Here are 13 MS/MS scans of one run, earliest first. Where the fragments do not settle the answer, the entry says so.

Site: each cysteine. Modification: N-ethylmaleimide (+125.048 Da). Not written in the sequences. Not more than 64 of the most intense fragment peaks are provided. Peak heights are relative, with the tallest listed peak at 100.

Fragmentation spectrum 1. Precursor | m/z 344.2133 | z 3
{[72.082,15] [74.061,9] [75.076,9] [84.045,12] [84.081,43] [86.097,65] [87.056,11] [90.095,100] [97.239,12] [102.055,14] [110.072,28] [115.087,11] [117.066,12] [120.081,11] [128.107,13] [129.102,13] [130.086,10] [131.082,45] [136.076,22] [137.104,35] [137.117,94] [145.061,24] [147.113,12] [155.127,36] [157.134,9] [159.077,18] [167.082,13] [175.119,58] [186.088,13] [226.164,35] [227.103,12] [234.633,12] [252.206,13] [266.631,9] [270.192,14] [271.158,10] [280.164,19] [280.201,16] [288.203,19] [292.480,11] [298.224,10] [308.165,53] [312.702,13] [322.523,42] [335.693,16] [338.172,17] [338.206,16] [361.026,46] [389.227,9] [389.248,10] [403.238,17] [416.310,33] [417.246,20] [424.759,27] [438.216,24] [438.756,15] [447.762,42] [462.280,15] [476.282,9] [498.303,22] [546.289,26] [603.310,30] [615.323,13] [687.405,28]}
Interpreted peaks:
84.045: imm. E-H2O
86.097: imm. L/I
102.055: imm. E
136.076: imm. Y
137.117: y1-H2O
155.127: y1
226.164: y2
252.206: a2
280.201: b2
308.165: y5++
312.702: b5-H2O++
338.206: parent-H2O+++
389.227: y3
403.238: b6++
416.310: b3
438.756: b7++
615.323: y5
Candidates:
1. R[Label:13C(6)15N(4)]LK[Label:13C(6)15N(2)]PEYAK[Label:13C(6)15N(2)] (probable)
PTMs: a heavy SILAC label on R1, a heavy SILAC label on K3 and a heavy SILAC label on K8 | Cleavages seen: 5 of 7 | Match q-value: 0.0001 | Order not fixed by the main ion series: R1-L2, P4-E5

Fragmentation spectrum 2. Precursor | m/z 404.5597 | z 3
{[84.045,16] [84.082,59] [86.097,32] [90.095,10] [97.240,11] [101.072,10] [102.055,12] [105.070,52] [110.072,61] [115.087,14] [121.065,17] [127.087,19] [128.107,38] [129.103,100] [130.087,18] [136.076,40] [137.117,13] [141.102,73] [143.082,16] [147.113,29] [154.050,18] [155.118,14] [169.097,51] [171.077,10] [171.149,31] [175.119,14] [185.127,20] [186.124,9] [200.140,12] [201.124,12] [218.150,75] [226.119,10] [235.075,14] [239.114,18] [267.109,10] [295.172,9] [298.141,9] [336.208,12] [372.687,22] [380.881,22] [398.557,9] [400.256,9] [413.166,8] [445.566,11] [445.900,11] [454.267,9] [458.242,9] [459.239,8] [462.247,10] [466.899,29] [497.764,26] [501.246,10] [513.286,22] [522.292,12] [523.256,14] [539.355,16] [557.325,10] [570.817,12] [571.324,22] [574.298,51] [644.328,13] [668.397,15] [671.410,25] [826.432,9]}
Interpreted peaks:
84.045: imm. E-H2O
84.082: imm. K-NH3
86.097: imm. L/I
102.055: imm. E
129.103: y1-H2O
130.087: y1-NH3
141.102: a2
147.113: y1
169.097: b2
200.140: y2-H2O
201.124: y2-NH3
218.150: y2
298.141: b3
336.208: y6++
398.557: parent-H2O+++
400.256: y7++
413.166: b4
454.267: internal DKPL
497.764: b9++
513.286: y9-H2O++
522.292: y9++
523.256: b5-H2O
557.325: y5-NH3
671.410: y6
Candidates:
1. [Delta:H(2)C(2)]-AAEDKPLKDAK (likely)

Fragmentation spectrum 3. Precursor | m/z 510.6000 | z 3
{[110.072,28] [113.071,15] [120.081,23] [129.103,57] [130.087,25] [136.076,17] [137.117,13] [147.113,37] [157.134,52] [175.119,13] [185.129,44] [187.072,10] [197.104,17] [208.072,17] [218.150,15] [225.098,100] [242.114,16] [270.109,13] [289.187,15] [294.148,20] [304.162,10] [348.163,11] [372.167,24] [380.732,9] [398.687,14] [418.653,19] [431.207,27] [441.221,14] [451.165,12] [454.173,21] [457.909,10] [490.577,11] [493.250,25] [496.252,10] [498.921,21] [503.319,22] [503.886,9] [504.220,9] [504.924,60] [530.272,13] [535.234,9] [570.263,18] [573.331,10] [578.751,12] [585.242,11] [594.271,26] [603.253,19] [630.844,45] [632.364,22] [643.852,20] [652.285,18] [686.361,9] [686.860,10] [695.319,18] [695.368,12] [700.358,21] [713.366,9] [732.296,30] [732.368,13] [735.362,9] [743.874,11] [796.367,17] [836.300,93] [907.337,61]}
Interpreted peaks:
113.071: a1
129.103: y1-H2O
130.087: y1-NH3
147.113: y1
218.150: y2
242.114: a2
270.109: b2
289.187: y3
380.732: y7++
503.319: y5
504.924: parent-NH3+++
573.331: y10++
630.844: y11++
632.364: y6
686.361: y12-H2O++
686.860: y12-H2O++ M+1
695.368: y12++
Candidates:
1. [Delta:H(2)C(2)]-NEDEKQKETIAAK (probable)
PTMs: an acetaldehyde adduct on the N-terminus | Cleavages seen: 9 of 12 | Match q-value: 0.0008 | Protein match: Heat shock 70 kDa protein cognate 4 (Hsc70-4, P11147) | Position in protein: 527-539 | Taxon: Drosophila melanogaster | Order not fixed by the main ion series: E4-Q6, T9-I10

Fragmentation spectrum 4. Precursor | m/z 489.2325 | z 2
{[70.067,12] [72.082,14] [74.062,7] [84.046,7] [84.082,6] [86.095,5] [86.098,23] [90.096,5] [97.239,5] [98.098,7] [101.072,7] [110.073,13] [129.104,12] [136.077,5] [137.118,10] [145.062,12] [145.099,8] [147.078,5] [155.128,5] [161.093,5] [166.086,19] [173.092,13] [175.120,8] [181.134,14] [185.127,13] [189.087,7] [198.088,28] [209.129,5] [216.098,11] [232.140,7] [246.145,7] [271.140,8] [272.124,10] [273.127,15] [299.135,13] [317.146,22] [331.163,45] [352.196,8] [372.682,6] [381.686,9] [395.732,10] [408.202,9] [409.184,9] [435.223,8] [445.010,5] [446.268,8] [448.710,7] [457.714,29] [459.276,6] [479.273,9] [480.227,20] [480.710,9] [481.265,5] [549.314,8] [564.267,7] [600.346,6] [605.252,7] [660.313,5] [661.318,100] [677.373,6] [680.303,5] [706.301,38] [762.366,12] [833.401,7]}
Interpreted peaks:
70.067: imm. P
84.046: imm. E-H2O
136.077: imm. Y
145.062: b2
145.099: internal AT-CO
173.092: internal AT
185.127: y1
198.088: b3-H2O
216.098: b3
299.135: b4-H2O
317.146: b4
331.163: y5++
372.682: y6-H2O++
381.686: y6++
408.202: y7-H2O++
435.223: y3
480.227: parent-H2O++
564.267: y4
661.318: y5
706.301: b7
762.366: y6
833.401: y7
Candidates:
1. GSATPEYSR[Label:13C(6)15N(4)] (confident)
PTMs: a heavy SILAC label on R9 | Cleavages seen: 7 of 8 | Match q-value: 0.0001 | Protein match: Caseinolytic protease chaperone subunit, isoform C (ClpX, A0A0B4LID7) | Position in protein: 631-639 | Taxon: Drosophila melanogaster | Order not fixed by the main ion series: G1-S2

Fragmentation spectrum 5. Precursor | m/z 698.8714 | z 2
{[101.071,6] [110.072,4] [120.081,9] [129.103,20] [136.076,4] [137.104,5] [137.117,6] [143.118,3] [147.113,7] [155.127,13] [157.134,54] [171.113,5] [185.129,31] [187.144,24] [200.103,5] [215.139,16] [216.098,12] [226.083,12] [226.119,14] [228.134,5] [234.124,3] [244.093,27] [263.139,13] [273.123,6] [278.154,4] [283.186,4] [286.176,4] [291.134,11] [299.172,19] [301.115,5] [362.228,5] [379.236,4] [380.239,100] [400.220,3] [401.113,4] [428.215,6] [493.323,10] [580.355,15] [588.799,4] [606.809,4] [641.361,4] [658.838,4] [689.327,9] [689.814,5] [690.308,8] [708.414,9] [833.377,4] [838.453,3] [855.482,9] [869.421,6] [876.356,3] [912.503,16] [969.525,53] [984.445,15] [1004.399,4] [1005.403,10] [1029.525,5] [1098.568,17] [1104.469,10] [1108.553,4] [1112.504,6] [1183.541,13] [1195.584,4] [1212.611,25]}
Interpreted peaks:
101.071: imm. Q
120.081: imm. F
137.117: y1-H2O
155.127: y1
157.134: a2
185.129: b2
216.098: internal QS
226.083: internal NE-H2O
226.119: internal PQ
228.134: internal IN
244.093: internal NE
283.186: y2
299.172: b3
301.115: internal NEG
362.228: y3-H2O
380.239: y3
400.220: a4
428.215: b4
493.323: y4
580.355: y5
606.809: y11++
689.327: b7
708.414: y6
838.453: y7-NH3
855.482: y7
912.503: y8
969.525: y9
1098.568: y10
1195.584: y11-NH3
1212.611: y11
Candidates:
1. AINEGGFQSLPQK[Label:13C(6)15N(2)] (confident)
PTMs: a heavy SILAC label on K13 | Cleavages seen: 11 of 12 | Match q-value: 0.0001 | Protein match: Electron transfer flavoprotein-ubiquinone oxidoreductase (Etf-QO, Q7JWF1) | Position in protein: 354-366 | Taxon: Drosophila melanogaster | Order not fixed by the main ion series: A1-I2

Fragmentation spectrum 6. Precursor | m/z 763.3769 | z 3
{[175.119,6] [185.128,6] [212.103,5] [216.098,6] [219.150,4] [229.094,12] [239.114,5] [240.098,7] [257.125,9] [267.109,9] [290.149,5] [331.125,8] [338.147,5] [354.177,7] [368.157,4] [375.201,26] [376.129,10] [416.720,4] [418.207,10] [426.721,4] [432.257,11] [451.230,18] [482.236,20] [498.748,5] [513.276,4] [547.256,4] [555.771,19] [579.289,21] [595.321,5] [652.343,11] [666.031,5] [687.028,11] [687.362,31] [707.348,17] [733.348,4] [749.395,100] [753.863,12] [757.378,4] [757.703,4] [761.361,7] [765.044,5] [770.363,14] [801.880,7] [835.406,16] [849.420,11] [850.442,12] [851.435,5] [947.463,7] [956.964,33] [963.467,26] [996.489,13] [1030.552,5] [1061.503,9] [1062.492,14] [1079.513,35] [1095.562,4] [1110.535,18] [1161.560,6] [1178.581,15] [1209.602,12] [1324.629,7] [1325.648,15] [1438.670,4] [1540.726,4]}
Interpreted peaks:
175.119: y1
185.128: internal AL
216.098: internal NT
239.114: a2
257.125: internal QQ
267.109: b2
290.149: b5++
331.125: internal DNT
338.147: b3
354.177: b6++
375.201: y7++
416.720: y8-H2O++
418.207: b7++
432.257: y4
451.230: b4
482.236: b8++
547.256: b9-NH3++
555.771: b9++
579.289: b5
595.321: y5
652.343: y6
707.348: b6
749.395: y7
757.378: parent-H2O+++
757.703: parent-NH3+++
761.361: b13-H2O++
770.363: b13++
835.406: b7
850.442: y8
947.463: y9-NH3
963.467: b8
1061.503: y10-H2O
1062.492: y10-NH3
1079.513: y10
1110.535: b9
1161.560: y11-NH3
1178.581: y11
1209.602: b10
1324.629: b11
1325.648: y12
1438.670: b12
Candidates:
1. HQ[Deamidated]ALQQQQFVDNTPGYGSLR (confident)
PTMs: deamidation on Q2 | Cleavages seen: 16 of 19 | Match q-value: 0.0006 | Order not fixed by the main ion series: H1-Q2, G17-L19

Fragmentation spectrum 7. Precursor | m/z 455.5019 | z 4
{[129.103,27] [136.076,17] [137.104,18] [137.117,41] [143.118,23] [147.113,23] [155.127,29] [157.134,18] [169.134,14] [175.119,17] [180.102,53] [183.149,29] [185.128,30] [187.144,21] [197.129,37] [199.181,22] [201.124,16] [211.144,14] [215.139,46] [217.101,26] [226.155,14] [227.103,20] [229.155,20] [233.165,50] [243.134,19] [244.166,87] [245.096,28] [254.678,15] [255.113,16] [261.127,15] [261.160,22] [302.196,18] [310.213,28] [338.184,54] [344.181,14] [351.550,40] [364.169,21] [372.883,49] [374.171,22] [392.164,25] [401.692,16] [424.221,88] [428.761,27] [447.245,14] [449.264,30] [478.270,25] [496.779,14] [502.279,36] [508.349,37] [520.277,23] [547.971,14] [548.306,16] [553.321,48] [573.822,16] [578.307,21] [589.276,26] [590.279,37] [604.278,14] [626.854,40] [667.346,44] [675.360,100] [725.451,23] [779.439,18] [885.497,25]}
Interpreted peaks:
137.117: y1-H2O
155.127: y1
197.129: b2-CH4SO
261.127: b2
302.196: y2
338.184: y5++
449.264: y3
578.307: y4
675.360: y5
885.497: y7
Candidates:
1. LM[Oxidation]ALEHSK[Label:13C(6)15N(2)]PIPEFFK[Label:13C(6)15N(2)] (confident)
PTMs: oxidation on M2, a heavy SILAC label on K8 and a heavy SILAC label on K15 | Cleavages seen: 7 of 14 | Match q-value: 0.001 | Protein match: Carnitine O-Acetyl-Transferase, isoform A (CRAT, Q9VI16) | Position in protein: 558-572 | Taxon: Drosophila melanogaster | Order not fixed by the main ion series: L1-M2, A3-K8, P9-I10

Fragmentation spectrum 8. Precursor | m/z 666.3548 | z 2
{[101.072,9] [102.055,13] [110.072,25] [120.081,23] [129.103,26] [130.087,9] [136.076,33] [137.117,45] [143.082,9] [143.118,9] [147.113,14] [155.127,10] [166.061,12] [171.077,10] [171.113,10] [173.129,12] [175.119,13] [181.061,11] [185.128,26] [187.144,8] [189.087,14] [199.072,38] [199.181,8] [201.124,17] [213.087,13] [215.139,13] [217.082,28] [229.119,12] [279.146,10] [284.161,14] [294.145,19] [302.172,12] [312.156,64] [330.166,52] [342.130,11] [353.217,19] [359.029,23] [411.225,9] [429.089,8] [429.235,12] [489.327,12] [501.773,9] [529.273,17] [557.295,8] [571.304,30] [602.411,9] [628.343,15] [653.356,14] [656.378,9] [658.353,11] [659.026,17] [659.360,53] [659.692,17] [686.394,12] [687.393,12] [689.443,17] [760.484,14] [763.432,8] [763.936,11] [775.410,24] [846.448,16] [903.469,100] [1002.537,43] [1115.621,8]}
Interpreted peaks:
102.055: a1
110.072: imm. H
120.081: imm. F
129.103: y1-H2O
130.087: y1-NH3
147.113: y1
173.129: internal SL-CO
189.087: a2
199.072: b2-H2O
201.124: internal SL
217.082: b2
302.172: a3
312.156: b3-H2O
330.166: b3
411.225: b4-H2O
429.235: b4
501.773: y10++
529.273: y5
557.295: b6
628.343: y6
775.410: y7
846.448: y8
903.469: y9
1002.537: y10
1115.621: y11
Candidates:
1. [Acetyl]-SSLVGAFVSTHGK (probable)
PTMs: acetylation on the N-terminus | Cleavages seen: 8 of 12 | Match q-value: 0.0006 | Order not fixed by the main ion series: S1-S2, S9-G12

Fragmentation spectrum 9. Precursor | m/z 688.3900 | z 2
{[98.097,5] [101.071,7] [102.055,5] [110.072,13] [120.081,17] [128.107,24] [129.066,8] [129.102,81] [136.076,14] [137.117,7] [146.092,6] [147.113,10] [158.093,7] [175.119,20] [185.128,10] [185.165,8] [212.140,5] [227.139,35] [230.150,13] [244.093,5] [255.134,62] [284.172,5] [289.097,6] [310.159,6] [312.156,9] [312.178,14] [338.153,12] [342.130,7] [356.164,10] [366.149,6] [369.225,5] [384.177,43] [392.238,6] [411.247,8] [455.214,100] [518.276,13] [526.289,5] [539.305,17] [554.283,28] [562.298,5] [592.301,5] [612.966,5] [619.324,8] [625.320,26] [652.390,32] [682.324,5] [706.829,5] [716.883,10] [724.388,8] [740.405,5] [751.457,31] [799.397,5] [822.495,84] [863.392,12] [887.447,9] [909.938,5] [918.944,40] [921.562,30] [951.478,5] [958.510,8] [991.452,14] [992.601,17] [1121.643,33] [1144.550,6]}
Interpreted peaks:
98.097: a1
101.071: imm. Q
102.055: imm. E
110.072: imm. H
158.093: y1-NH3
175.119: y1
227.139: a2
255.134: b2
312.178: y2
384.177: b3
411.247: y3
455.214: b4
526.289: a5
539.305: y4
554.283: b5
625.320: b6
652.390: y5
724.388: b7
751.457: y6
822.495: y7
921.562: y8
992.601: y9
1121.643: y10
Candidates:
1. [Delta:H(2)C(2)]-VEEAVAVLQVHR (probable)
PTMs: an acetaldehyde adduct on the N-terminus | Cleavages seen: 10 of 11 | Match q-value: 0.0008 | Protein match: Polyadenylate-binding protein (pAbp, P21187) | Position in protein: 617-628 | Taxon: Drosophila melanogaster | Order not fixed by the main ion series: V1-E2

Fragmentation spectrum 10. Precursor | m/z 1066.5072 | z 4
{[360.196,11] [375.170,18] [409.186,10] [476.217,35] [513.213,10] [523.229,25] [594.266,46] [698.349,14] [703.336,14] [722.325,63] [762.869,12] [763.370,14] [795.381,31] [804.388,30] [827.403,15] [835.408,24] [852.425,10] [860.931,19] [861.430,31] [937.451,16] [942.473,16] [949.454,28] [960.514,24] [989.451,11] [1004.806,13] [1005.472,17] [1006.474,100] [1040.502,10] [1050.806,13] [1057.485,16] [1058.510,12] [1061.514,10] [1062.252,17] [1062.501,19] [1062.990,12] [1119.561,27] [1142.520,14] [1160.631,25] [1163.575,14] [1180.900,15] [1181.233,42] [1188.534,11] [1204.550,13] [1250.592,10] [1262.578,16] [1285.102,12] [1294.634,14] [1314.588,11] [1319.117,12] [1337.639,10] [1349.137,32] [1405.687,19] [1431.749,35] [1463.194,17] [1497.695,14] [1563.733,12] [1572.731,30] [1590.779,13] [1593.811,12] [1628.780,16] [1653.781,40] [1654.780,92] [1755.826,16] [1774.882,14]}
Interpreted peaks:
409.186: y3
523.229: y4
594.266: y5
703.336: b13-H2O++
722.325: y6
762.869: b14++
763.370: b14++ M+1
804.388: b15-H2O++
835.408: y7
860.931: b16-H2O++
861.430: b16-NH3++
937.451: b25+++
942.473: y9-CH4SO
949.454: y8
989.451: y9-NH3
1004.806: b27+++
1006.474: y9
1119.561: y10
1180.900: b32+++
1181.233: b32+++ M+1
1250.592: y11
1262.578: y22++
1285.102: b23++
1294.634: b12
1319.117: y23++
1337.639: y12
1349.137: b24++
1405.687: b25++
1463.194: b26++
1497.695: b27-H2O++
1628.780: b29++
Candidates:
1. GSQQAHLTQTIEETTIVEDSREDQLDSMLGNLQANM[Oxidation]SR at M+1 (probable)
PTMs: oxidation on M36 | Cleavages seen: 17 of 37 | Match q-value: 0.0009 | Order not fixed by the main ion series: G1-E12, E13-T14, V17-D23, M36-R38

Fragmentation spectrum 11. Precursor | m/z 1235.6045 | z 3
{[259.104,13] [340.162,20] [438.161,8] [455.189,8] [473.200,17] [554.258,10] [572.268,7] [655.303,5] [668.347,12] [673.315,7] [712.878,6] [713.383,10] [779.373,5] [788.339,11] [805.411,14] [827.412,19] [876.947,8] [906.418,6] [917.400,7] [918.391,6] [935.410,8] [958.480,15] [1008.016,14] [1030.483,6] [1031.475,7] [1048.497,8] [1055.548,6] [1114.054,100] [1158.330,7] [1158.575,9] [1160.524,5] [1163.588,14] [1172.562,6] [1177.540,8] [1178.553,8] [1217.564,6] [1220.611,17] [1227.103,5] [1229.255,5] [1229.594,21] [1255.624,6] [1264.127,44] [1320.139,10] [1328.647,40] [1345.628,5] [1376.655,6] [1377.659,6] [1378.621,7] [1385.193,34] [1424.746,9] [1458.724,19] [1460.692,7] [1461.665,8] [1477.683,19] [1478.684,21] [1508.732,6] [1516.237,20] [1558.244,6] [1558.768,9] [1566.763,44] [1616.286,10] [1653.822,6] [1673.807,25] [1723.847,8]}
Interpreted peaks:
259.104: b3
340.162: b4-H2O
455.189: b5-H2O
473.200: b5
554.258: b6-H2O
572.268: b6
655.303: b7-H2O
668.347: y6
673.315: b7
712.878: y13++
713.383: y13++ M+1
788.339: b8
805.411: y7
827.412: y16++
876.947: y17++
917.400: b9-H2O
918.391: b9-NH3
935.410: b9
958.480: y18++
1008.016: y19++
1030.483: b10-H2O
1031.475: b10-NH3
1048.497: b10
1055.548: y9
1114.054: y21++
1163.588: y22++
1177.540: b11
1178.553: b11 M+1
1220.611: y23++
1229.255: parent-H2O+++
1229.594: parent-NH3+++
1255.624: y24-NH3++
1264.127: y24++
1320.139: y25-NH3++
1328.647: y25++
1378.621: b13
1385.193: y26++
1424.746: y13
1458.724: y27++
1477.683: b14
1478.684: b14 M+1
1516.237: y28++
1558.244: y29-NH3++
1566.763: y29++
1616.286: y30++
1653.822: y16
1673.807: y31++
Candidates:
1. NGSVDVTDFLESNVPDVYVGGDIANAHIHGLAHDR at M+1 (confident)
PTMs: none | Cleavages seen: 20 of 34 | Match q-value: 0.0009 | Order not fixed by the main ion series: N1-S3, P15-D16, G20-D22, I23-A26, H27-I28, G30-R35

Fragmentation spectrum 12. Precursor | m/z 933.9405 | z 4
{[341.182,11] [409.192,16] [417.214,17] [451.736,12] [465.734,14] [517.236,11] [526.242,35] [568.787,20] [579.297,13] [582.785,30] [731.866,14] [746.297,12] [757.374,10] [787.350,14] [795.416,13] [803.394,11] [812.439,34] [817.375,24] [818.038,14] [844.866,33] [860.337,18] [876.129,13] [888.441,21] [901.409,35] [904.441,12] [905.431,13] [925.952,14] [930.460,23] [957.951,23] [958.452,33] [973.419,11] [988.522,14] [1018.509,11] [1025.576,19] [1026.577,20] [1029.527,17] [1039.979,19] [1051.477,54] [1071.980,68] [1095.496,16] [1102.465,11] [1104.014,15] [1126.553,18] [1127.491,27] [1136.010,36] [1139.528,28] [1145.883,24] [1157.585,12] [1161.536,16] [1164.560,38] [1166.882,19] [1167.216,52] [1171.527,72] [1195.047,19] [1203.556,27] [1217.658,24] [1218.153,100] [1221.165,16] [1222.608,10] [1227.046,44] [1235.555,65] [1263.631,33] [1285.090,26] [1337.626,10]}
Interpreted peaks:
341.182: internal PDK
517.236: b9-H2O++
526.242: b9++
582.785: b10++
731.866: b13++
746.297: y5
787.350: y12++
803.394: b7
844.866: y13++
860.337: y6
901.409: y14++
904.441: b8
957.951: y15++
958.452: y15++ M+1
973.419: y7
1051.477: b9
1071.980: y16++
1102.465: y8
1127.491: y17-NH3++
1136.010: y17++
1164.560: b10
1166.882: y28+++
1167.216: y28+++ M+1
1171.527: y18++
1227.046: y19-NH3++
1235.555: y19++
1263.631: b11
1285.090: y20++
Candidates:
1. FSPDKIDTM[Oxidation]IVQAQCLLDDLDKELNNYM[Dioxidation]MR (possible)
2. FSPDKIDTM[Oxidation]IVQAQCLLDDLDKELNNYMM[Dioxidation]R (unlikely)
The fragments leave the site open.

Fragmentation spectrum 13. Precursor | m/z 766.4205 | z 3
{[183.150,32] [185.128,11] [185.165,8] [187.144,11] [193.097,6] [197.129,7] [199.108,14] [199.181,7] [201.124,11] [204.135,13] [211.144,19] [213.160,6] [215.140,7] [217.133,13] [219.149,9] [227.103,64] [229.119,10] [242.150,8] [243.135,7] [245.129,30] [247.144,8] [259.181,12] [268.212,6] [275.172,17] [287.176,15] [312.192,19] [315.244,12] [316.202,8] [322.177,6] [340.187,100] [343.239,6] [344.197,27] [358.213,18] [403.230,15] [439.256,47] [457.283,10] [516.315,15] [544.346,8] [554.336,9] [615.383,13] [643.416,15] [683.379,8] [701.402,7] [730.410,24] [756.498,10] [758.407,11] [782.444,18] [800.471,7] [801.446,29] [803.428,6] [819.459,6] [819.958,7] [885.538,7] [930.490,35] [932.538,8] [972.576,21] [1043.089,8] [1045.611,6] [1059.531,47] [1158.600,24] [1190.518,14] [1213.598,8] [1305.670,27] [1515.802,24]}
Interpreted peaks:
183.150: internal PI-CO
185.128: internal AI
185.165: internal IV-CO
197.129: internal VP
199.108: a2
201.124: y2-NH3
211.144: internal PI
213.160: internal IV
217.133: internal PF-CO
219.149: internal FV-CO
227.103: b2
229.119: internal VE
242.150: internal IQ
245.129: internal PF
247.144: internal FV
275.172: y3
312.192: a3
322.177: b3-H2O
340.187: b3
344.197: internal VPF
358.213: internal PIF
403.230: y4
439.256: b4
457.283: internal IVPF
516.315: y5
554.336: internal PFVPI
615.383: y6
683.379: b6
701.402: internal PFVPIF
730.410: y7
758.407: y14++
782.444: b7
801.446: y8
930.490: y9
1059.531: y10
1158.600: y11
1305.670: y12
1515.802: y14
Candidates:
1. [Delta:H(2)C(2)]-EAIVPFVPIFVEEADVIQGAK (probable)
PTMs: an acetaldehyde adduct on the N-terminus | Cleavages seen: 15 of 20 | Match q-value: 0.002 | Protein match: Ethanolamine kinase (eas, P54352) | Position in protein: 91-111 | Taxon: Drosophila melanogaster | Order not fixed by the main ion series: E1-A2, P5-F6, P8-I9, G19-K21

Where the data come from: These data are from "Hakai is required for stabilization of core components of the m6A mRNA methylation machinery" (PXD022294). Species of origin: Drosophila melanogaster. S2R+ cells depleted by dsRNA over 6 days, MG132 for 6 h before RIPA lysis; SILAC heavy/light lysates mixed 1:1, in-gel trypsin digestion, C18 StageTips; LC-MS/MS on Q Exactive Plus, MaxQuant quantification. Experimental condition: strain: S2R+; material: cells; silac mix: Hakai knockdown (heavy) vs lacZ control knockdown (light), forward. Cleavage enzyme: trypsin. Fragmentation by HCD; spectra measured on Q Exactive Plus.